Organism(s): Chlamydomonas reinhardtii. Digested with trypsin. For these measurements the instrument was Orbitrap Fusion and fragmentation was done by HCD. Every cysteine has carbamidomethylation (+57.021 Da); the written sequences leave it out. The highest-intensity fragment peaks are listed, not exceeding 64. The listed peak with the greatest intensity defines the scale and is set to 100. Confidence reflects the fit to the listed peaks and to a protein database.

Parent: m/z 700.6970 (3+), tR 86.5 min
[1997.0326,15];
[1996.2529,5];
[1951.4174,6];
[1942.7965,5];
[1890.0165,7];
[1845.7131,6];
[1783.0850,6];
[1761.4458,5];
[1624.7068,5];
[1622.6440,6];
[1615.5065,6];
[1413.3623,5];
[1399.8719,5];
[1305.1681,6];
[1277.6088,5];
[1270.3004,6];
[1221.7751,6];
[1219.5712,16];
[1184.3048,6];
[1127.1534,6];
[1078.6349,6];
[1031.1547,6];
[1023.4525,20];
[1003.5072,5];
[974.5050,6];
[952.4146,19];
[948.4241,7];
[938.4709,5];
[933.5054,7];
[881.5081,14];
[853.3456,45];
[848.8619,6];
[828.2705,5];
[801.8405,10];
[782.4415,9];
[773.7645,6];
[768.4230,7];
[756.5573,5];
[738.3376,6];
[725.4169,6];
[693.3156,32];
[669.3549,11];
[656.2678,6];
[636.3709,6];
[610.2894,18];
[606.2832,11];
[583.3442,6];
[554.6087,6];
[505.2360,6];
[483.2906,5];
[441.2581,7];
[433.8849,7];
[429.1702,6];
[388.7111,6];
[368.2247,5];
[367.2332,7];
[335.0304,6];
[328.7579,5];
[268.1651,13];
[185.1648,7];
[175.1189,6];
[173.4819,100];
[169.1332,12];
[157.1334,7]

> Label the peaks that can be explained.
  175.12 y1
  185.16 a2
  268.17 PVA internal
  367.23 VPVA internal
  505.24 y4
  583.34 b6
  606.28 y5
  610.29 y11^2
  636.37 b7-H2O
  693.32 y6
  725.42 b8
  782.44 b9
  853.35 y7
  881.51 b10
  952.41 y8
  1023.45 y9
  1219.57 y11

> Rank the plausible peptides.
#1 LVGEAIAAGVPVAVCSTSNER, 0.99